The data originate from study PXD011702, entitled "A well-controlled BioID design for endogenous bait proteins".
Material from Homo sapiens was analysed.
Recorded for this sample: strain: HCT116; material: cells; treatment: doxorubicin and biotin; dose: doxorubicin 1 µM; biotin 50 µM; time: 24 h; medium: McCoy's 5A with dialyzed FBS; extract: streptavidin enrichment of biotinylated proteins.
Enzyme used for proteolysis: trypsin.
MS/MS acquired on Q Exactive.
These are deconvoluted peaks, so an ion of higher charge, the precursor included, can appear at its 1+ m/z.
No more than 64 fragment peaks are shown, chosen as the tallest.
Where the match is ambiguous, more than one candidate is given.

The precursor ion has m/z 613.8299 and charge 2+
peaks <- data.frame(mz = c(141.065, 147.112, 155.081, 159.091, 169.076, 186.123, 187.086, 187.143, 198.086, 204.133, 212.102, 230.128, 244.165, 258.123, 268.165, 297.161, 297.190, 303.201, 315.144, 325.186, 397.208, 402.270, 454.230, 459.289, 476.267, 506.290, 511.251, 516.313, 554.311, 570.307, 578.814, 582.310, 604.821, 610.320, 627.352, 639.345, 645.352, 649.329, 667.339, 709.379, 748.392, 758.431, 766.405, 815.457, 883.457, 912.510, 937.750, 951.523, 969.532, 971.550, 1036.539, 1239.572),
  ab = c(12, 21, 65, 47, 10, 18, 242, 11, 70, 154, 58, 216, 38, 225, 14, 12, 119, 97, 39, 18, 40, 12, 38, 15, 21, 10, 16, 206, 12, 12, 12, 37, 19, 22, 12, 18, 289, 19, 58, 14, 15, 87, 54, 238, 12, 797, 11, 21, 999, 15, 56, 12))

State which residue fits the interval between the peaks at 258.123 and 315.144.
Observed difference: 57.021. Matching residue: glycine (G). Residue mass: 57.021.

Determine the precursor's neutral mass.
1225.645 Da, which is the difference m/z − 1.00728 multiplied by 2.

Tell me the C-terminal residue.
K, that is, lysine.

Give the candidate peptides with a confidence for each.
* AWGPGLEGGVVGK 99%

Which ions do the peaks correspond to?
147.112 y1, 204.133 y2, 303.201 y3, 402.270 y4, 459.289 y5, 516.313 y6, 645.352 y7, 758.431 y8, 815.457 y9, 912.510 y10, 969.532 y11, 258.123 b2, 315.144 b3, 186.123 y2-18, 951.523 y11-18, 476.267 y11-18^2+, 230.128 a2, 604.821 prec-18^2+, 155.081 internal GP, 212.102 internal GPG, 268.165 internal PGL, 325.186 internal GPGL, 397.208 internal PGLE, 454.230 internal PGLEG, 511.251 internal PGLEGG, 159.091 imm W

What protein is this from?
Filamin-A (FLNA, P21333), residues 581 to 593.

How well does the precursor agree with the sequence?
Error -0.2 ppm vs. calculated m/z 613.8300.